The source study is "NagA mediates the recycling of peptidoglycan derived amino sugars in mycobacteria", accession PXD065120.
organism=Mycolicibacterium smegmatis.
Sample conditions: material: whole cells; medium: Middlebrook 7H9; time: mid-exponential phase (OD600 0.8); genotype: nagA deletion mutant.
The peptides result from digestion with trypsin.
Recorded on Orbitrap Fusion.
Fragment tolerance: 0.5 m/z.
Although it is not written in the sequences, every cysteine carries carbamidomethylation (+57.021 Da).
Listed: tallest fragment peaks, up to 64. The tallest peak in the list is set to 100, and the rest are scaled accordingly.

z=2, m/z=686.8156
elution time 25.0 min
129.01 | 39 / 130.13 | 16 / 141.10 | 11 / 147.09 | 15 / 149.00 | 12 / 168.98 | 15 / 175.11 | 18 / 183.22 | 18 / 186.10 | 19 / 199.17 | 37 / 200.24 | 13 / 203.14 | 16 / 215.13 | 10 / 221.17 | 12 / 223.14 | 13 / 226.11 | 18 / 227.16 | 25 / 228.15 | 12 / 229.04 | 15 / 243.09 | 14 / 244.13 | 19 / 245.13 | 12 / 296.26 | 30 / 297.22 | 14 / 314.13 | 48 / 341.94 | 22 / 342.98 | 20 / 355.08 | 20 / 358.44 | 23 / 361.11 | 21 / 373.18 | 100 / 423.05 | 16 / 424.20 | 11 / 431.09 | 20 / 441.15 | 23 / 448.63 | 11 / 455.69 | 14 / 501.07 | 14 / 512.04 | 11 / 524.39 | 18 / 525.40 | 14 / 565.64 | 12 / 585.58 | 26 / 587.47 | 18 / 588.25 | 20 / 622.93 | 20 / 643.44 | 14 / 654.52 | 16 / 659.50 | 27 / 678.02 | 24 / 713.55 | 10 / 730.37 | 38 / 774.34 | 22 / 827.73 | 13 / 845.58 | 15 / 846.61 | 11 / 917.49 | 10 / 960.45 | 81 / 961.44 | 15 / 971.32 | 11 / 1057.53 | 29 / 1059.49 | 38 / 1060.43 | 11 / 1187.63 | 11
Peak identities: 175.11 (y(1)), 441.15 (y(3)), 588.25 (y(4)), 730.37 (y(6)), 960.45 (y(8)), 1059.49 (y(9)), 1187.63 (y(10)), 186.10 (b(2)), 314.13 (b(3)), 168.98 (b(2)-NH3), 678.02 (precursor-H2O++), 961.44 (y(8) isotope), 1060.43 (y(9) isotope)
Peptide: ANQVDDAAFHER (confidence 99%)
Elemental formula: C57H85N19O21
Explained intensity: 27%
Bonds covered: 7 of 11
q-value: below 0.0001
Protein: Long-chain-fatty-acid--CoA ligase FadD13 (fadD35, I7GFK9)
Taxon: Mycolicibacterium smegmatis